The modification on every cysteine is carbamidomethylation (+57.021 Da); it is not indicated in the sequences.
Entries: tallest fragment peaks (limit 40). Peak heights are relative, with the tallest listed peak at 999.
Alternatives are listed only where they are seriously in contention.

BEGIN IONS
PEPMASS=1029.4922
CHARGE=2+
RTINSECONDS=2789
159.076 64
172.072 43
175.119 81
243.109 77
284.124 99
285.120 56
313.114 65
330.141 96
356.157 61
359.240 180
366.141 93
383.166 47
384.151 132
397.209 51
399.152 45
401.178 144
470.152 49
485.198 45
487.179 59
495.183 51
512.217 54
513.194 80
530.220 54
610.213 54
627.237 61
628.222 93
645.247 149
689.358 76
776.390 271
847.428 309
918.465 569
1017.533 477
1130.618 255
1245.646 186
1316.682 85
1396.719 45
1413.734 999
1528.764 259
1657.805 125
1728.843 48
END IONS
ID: SAGNAEDPADIVAASNTDALR
P(correct): 99%
Mods: none
Explained intensity: 91%
Bonds covered: 15 of 20
Protein match: methionine--tRNA ligase (metG, Q0RS10)
Protein positions: 305-325
Organism: Frankia alni
Neutral mass: 2056.970 Da
Order not fixed by the main ion series: S1-A2, G3-N4, N16-D18, A19-L20
Explained peaks:
m/z 159.08: b2
m/z 172.07: int. GN
m/z 175.12: y1
m/z 243.11: int. AGN
m/z 284.12: int. DPA
m/z 313.11: b4-NH3
m/z 330.14: b4
m/z 359.24: y3
m/z 383.17: b5-H2O
m/z 384.15: b5-NH3
m/z 397.21: int. PADI
m/z 399.15: int. DPAD
m/z 401.18: b5
m/z 513.19: b6-NH3
m/z 530.22: b6
m/z 627.24: b7-H2O
m/z 628.22: b7-NH3
m/z 645.25: b7
m/z 689.36: y6
m/z 776.39: y7
m/z 847.43: y8
m/z 918.47: y9
m/z 1017.53: y10
m/z 1130.62: y11
m/z 1245.65: y12
m/z 1316.68: y13
m/z 1396.72: y14-NH3
m/z 1413.73: y14
m/z 1528.76: y15
m/z 1657.81: y16
m/z 1728.84: y17

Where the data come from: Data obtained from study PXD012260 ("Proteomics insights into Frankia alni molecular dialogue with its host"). Biological source: Frankia alni ACN14a. Digestion was done with trypsin. Instrument of acquisition: Q Exactive.